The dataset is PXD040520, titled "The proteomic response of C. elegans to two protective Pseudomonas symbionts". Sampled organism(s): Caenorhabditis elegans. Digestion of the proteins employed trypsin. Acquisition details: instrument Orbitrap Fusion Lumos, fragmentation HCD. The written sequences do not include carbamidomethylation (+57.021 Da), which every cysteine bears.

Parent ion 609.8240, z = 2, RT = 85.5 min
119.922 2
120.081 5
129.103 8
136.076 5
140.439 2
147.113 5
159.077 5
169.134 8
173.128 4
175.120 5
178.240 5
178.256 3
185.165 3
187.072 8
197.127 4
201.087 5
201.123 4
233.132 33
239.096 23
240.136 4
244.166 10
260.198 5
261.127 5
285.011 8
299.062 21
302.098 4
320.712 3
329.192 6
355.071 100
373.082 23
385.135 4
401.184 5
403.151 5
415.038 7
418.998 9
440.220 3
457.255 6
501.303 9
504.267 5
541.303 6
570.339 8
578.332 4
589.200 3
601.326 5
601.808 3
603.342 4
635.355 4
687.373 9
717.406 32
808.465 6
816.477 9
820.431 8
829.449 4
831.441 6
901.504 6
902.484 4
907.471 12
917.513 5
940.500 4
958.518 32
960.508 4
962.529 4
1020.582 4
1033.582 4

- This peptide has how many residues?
  Length: 12 residues.

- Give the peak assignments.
  a2 233.132, y10 958.518, y2 244.166, y7 687.373, y5 501.303, y1-H2O 129.103, y9 901.504, b8 831.441, b4-H2O 401.184, y1 147.113, b2 261.127, y10-H2O 940.500, b2-CH4SO 197.127

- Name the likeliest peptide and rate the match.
  M(ox)IGTLADIGSPK [confident]

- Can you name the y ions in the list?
  y1, y2, y5, y7, y9 and y10.